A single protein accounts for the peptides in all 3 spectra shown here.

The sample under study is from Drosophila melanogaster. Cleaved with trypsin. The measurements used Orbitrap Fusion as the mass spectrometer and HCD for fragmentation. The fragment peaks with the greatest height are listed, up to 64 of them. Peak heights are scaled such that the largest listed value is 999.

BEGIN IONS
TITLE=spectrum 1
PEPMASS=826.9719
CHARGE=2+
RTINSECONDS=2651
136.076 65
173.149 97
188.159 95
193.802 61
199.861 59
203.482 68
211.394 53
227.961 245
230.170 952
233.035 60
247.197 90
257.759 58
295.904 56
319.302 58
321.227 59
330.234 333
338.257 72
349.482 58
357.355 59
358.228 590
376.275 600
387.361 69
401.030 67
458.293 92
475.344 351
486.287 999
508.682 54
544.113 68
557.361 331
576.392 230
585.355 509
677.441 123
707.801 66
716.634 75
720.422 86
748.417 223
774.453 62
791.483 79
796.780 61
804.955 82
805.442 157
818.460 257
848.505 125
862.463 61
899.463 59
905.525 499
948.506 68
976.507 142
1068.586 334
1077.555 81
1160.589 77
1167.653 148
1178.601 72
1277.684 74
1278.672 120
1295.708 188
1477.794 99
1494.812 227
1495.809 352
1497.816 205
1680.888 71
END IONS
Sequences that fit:
- (+229.16)-QQVYGGNTTVK(+229.16), probability 99%
Annotated peaks: {"376.28": "y1", "475.34": "y2", "576.39": "y3", "677.44": "y4", "791.48": "y5", "848.51": "y6", "905.53": "y7", "1068.59": "y8", "1167.65": "y9", "1295.71": "y10", "358.23": "b1", "486.29": "b2", "585.36": "b3", "748.42": "b4", "805.44": "b5", "862.46": "b6", "976.51": "b7", "1077.56": "b8", "1178.60": "b9", "774.45": "y5-17", "1160.59": "b9-18", "330.23": "a1", "458.29": "a2", "557.36": "a3", "720.42": "a4", "948.51": "a7", "818.46": "precursor-17^2+", "136.08": "immonium Y", "230.17": "cleaved tag"}

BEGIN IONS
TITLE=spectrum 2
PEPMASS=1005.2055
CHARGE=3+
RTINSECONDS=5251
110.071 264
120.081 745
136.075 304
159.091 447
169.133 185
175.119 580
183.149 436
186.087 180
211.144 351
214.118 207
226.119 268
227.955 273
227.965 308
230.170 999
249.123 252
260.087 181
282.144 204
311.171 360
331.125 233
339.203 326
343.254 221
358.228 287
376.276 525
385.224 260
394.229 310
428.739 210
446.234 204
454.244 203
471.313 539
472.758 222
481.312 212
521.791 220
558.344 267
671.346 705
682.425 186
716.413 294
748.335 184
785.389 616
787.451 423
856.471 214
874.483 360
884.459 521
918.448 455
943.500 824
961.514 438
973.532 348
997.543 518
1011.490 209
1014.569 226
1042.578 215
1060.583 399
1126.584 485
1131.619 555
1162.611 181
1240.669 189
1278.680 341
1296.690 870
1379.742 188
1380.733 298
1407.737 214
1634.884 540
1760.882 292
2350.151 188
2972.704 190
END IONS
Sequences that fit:
- (+229.16)-QISGTASSVAFTPLQGLEIVNPQAAER, probability 99%
Annotated peaks: {"175.12": "y1", "446.23": "y4", "671.35": "y6", "785.39": "y7", "884.46": "y8", "997.54": "y9", "1126.58": "y10", "1296.69": "y12", "1634.88": "y15", "358.23": "b1", "471.31": "b2", "558.34": "b3", "716.41": "b5", "787.45": "b6", "874.48": "b7", "961.51": "b8", "1060.58": "b9", "1131.62": "b10", "1278.68": "b11", "1379.74": "b12", "856.47": "b7-18", "943.50": "b8-18", "1042.58": "b9-18", "183.15": "PL-28 internal", "186.09": "QG internal", "211.14": "PL internal", "214.12": "VN internal", "226.12": "PQ internal", "249.12": "FT internal", "311.17": "VNP internal", "339.20": "PLQ internal", "120.08": "immonium F", "230.17": "cleaved tag"}

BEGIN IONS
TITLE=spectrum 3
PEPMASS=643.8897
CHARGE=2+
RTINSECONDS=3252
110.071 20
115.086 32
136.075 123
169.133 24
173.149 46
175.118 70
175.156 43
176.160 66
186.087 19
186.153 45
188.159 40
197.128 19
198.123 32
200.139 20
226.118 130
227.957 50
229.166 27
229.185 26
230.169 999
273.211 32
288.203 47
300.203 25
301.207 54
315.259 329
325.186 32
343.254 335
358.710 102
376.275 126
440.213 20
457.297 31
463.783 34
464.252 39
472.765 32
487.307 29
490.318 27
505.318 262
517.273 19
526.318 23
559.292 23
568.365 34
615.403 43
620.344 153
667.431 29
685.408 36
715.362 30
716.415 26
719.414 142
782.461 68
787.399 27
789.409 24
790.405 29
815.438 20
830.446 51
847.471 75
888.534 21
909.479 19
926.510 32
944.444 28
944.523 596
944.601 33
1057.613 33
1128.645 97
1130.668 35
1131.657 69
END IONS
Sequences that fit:
- (+229.16)-LPQVDEK(+229.16), probability 99%
Annotated peaks: {"376.28": "y1", "505.32": "y2", "620.34": "y3", "719.41": "y4", "847.47": "y5", "944.52": "y6", "472.77": "y6^2+", "343.25": "b1", "568.37": "b3", "667.43": "b4", "782.46": "b5", "487.31": "y2-18", "830.45": "y5-17", "926.51": "y6-18", "464.25": "y6-17^2+", "315.26": "a1", "198.12": "PQ-28 internal", "226.12": "PQ internal", "325.19": "PQV internal", "440.21": "PQVD internal", "230.17": "cleaved tag"}

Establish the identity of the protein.
U4/U6 small nuclear ribonucleoprotein Prp31 (Prp31, Q9VUM1).

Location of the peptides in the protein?
LPQVDEK (417-423), QQVYGGNTTVK (439-449), QISGTASSVAFTPLQGLEIVNPQAAER (451-477).

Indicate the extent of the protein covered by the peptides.
Coverage = 45/501 residues = 9%.